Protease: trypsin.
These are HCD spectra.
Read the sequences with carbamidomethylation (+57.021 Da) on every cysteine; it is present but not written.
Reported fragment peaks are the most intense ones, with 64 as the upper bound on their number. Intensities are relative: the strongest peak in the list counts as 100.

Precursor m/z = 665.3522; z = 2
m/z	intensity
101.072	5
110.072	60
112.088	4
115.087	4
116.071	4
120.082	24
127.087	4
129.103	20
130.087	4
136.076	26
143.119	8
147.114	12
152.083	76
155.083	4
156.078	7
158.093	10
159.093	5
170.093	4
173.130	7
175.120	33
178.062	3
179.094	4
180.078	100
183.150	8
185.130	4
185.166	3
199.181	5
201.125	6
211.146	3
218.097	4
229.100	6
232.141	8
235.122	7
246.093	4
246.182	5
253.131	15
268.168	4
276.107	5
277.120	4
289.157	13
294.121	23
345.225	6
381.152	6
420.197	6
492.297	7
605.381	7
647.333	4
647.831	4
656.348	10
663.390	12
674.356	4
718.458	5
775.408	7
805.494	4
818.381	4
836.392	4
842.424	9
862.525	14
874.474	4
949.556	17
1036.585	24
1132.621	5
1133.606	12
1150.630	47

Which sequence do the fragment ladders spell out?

The precursor ion (m/z 665.3522, charge 2+) has a neutral mass of 1328.690 Da.

y ions, from the C-terminus, starting at water plus a proton (19.018):
y1 175.120: +156.102 = R
y2 232.141: +57.021 = G
y3 345.225: +113.084 = L/I
y4 492.297: +147.072 = F
y5 605.381: +113.084 = L/I
y6 718.458: +113.077 = L/I
y7 805.494: +87.036 = S
y8 862.525: +57.031 = G
y9 949.556: +87.031 = S
y10 1036.585: +87.029 = S
y11 1150.630: +114.045 = N
Intact peptide (MH+) less the final y ion: 179.07 = H with the terminal +42.01

b series, read from the N-terminus, starting from a proton (1.007):
b1 180.078: +179.071 = H with the terminal +42.01
b2 294.121: +114.043 = N
b3 381.152: +87.031 = S

It matches (ac)-HNSSGSILFLGR, which is 1328.684 Da by calculation. The steps do not tell L from I, so the letters chosen there are not shown by the ladders.

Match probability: 99%
Fragment annotation: 110.072 is immonium H, 112.088 is immonium R-17, 120.082 is immonium F, 152.083 is a1, 158.093 is y1-17, 173.130 is int. SI-28, 175.120 is y1, 180.078 is b1, 201.125 is int. SI, 232.141 is y2, 276.107 is b2-18, 294.121 is b2, 345.225 is y3, 381.152 is b3, 492.297 is y4, 605.381 is y5, 656.348 is prec-18^2, 718.458 is y6, 805.494 is y7, 862.525 is y8, 949.556 is y9, 1036.585 is y10, 1132.621 is y11-18, 1133.606 is y11-17, 1150.630 is y11